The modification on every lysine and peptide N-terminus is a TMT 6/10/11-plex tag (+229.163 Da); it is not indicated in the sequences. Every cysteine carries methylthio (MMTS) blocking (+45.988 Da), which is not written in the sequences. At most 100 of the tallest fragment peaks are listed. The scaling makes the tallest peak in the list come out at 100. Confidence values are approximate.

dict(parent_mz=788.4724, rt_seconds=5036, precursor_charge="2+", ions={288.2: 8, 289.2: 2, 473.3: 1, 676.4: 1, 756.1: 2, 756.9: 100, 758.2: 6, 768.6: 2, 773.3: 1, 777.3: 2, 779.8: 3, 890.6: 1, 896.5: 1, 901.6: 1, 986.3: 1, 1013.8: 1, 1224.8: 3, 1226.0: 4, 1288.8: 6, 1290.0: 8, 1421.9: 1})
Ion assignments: y2 288.2 | b4 676.4 | b6 890.6 | b10 1288.8
Match: SM[+15.9949]VLTLGLIDLR (confidence 90%)
Modified residues: oxidation on M2
Molecular formula: C67[13C]4H127N16[15N]O20S
Calculated monoisotopic mass: 1574.9269 Da
Matched intensity: 10%
Bonds covered: 3 of 11
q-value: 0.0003
Stretches of unproven order: S1-L4, T5-L6, G7-D10, L11-R12

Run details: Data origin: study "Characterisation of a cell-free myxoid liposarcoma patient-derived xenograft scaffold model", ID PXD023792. Taxonomy: Homo sapiens. Recorded for this sample: material: decellularised tumour scaffold; clinical group: myxoid liposarcoma. Protein cleavage by trypsin. The instrument in this experiment was Orbitrap Fusion; ions were fragmented by CID. MS2 resolution: low (0.5 m/z tolerance).